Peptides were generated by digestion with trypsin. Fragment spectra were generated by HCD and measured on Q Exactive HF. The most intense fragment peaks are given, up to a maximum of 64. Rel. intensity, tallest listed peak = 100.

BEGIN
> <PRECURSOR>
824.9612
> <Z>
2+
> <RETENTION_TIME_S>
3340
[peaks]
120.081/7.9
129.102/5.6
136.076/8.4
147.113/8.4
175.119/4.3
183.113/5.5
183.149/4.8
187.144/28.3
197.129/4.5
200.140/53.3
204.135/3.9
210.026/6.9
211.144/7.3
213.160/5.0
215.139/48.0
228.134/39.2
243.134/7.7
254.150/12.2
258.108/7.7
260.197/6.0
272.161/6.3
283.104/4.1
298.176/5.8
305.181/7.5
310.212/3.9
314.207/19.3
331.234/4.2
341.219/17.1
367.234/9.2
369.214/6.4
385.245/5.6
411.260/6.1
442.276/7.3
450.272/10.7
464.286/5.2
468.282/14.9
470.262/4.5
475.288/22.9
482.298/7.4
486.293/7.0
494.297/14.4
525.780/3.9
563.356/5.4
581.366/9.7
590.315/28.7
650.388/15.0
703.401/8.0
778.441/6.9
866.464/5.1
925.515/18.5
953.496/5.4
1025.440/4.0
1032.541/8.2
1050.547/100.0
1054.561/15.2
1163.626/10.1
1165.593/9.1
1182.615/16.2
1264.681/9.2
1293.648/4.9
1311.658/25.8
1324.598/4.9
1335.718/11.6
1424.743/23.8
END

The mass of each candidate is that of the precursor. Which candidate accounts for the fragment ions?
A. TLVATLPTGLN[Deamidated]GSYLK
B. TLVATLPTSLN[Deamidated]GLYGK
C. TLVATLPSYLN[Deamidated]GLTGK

Answer: C

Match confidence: confident, 99%
Annotated peaks:
129.102: y1-H2O
136.076: imm(Y)
147.113: y1
183.149: internal LP-CO
187.144: a2
197.129: b2-H2O
204.135: y2
211.144: internal LP
213.160: internal LV
215.139: b2
254.150: internal VAT-H2O
272.161: internal VAT
298.176: internal LPS
305.181: y3
314.207: b3
367.234: b4-H2O
385.245: b4
468.282: b5-H2O
475.288: y5
486.293: b5
525.780: y10^2+
581.366: b6-H2O
590.315: y6
703.401: y7
866.464: y8
953.496: y9
1032.541: y10-H2O
1050.547: y10
1163.626: y11
1264.681: y12
1335.718: y13